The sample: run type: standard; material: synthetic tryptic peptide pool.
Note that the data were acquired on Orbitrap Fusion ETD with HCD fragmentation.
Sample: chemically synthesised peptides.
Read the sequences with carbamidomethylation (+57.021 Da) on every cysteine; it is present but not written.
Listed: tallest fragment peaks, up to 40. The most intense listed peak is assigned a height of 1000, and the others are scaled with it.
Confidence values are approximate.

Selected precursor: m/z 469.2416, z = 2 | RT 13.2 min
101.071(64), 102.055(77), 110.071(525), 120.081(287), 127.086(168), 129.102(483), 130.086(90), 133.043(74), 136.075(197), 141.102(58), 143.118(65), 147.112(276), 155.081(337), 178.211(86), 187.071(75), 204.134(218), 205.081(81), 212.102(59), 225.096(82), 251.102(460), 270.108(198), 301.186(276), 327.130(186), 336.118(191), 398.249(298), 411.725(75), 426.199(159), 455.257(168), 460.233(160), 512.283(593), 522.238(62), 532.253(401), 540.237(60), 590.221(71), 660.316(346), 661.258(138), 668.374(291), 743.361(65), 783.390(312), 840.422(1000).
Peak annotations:
- y1 +K, 147.112
- y2 +G, 204.134
- y3 +P, 301.186
- y5 +GP, 455.257
- y6 +G, 512.283
- y8 +GV, 668.374
- y9 +D, 783.390
- y10 +G, 840.422
- b2 +PG, 155.081
- b3 +D, 270.108
- b4 +G, 327.130
- b5 +V, 426.199
- b7 +GG, 540.237
- y1-H2O, 129.102
- y1-NH3, 130.086
- b7-H2O, 522.238
- a2, 127.086
- precursor-H2O 2+, 460.233
- GGP internal, 212.102
Proposed peptide: PGDGVGGPPGK (prob. 99%)
Mods: none
Monoisotopic mass: 936.4665 Da
Precursor mass error: +2.3 ppm
Observed mass: 936.469 Da
Cleavage: one end was not made by the enzyme